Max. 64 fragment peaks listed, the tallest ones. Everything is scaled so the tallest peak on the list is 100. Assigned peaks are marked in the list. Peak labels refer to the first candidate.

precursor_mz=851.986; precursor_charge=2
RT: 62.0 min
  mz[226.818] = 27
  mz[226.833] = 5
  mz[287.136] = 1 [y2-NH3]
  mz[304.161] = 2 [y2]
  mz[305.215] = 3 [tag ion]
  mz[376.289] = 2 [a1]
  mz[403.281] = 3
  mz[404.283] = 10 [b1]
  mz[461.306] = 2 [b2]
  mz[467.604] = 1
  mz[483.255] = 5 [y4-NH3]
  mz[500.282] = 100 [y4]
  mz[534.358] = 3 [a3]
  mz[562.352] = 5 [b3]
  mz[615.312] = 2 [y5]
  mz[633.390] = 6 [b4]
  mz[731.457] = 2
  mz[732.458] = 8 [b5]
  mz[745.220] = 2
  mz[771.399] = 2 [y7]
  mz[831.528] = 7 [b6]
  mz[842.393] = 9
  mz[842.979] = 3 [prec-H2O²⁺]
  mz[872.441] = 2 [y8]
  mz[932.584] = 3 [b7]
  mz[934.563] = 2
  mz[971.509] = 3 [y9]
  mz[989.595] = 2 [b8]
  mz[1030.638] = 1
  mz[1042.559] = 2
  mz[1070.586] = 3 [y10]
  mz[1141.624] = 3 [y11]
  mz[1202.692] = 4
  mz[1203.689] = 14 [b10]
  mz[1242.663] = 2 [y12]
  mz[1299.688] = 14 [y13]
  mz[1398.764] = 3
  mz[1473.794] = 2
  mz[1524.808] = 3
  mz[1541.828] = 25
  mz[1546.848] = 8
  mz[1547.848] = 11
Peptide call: (tmtpro)-VGTAVVTGVDPVER
Reliability: confident
Chemical formula: C68[13C]7H128N18[15N]2O24
Intensity explained: 65%
Bond coverage: 11 of 13
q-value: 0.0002
Protein: Alanine--tRNA ligase (alaS, P61698)
Order not fixed by the main ion series: P11-V12, E13-R14

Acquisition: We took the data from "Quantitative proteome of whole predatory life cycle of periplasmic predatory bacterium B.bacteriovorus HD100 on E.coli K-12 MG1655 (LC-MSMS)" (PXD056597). The sample derives from Bdellovibrio bacteriovorus HD100. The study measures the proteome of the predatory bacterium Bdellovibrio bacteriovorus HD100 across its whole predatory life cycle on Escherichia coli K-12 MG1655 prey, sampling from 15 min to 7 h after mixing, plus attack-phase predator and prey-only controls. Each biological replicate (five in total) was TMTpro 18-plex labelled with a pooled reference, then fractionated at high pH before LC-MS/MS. Protease used: trypsin. The instrument used was Orbitrap Fusion Lumos.